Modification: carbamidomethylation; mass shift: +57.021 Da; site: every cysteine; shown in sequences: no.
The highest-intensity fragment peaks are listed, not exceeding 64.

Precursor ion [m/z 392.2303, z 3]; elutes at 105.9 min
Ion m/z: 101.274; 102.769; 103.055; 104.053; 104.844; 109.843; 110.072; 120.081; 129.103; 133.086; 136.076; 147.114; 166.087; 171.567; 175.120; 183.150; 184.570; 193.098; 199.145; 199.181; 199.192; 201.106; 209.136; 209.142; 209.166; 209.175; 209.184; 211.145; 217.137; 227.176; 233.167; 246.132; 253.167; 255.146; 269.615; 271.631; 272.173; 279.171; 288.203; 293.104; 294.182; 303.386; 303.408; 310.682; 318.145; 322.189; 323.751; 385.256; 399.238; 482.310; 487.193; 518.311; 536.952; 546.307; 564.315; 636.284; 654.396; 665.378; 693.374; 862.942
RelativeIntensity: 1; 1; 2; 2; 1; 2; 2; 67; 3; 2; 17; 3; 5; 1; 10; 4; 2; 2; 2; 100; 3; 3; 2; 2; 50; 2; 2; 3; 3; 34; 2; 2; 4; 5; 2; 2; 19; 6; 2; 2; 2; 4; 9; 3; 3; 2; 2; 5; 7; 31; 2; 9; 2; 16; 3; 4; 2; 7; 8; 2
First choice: LREFFPLPR
Estimated confidence: 99%
Modifications: none | Error: +2.7 ppm | Intensity explained: 38% | Cleavages seen: 6 of 8 | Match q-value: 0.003 | Organism: Drosophila melanogaster | Stretches of unproven order: L1-E3
Assignments: {"120.08": "immonium F", "175.12": "y(1)", "253.17": "b(2)-NH3", "255.15": "y(2)-NH3", "272.17": "y(2)", "385.26": "y(3)", "399.24": "b(3)", "482.31": "y(4)", "518.31": "a(4)", "546.31": "b(4)", "665.38": "a(5)", "693.37": "b(5)"}

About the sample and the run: Origin (species): Drosophila melanogaster. The peptides result from digestion with trypsin. Fragment ions were generated by HCD.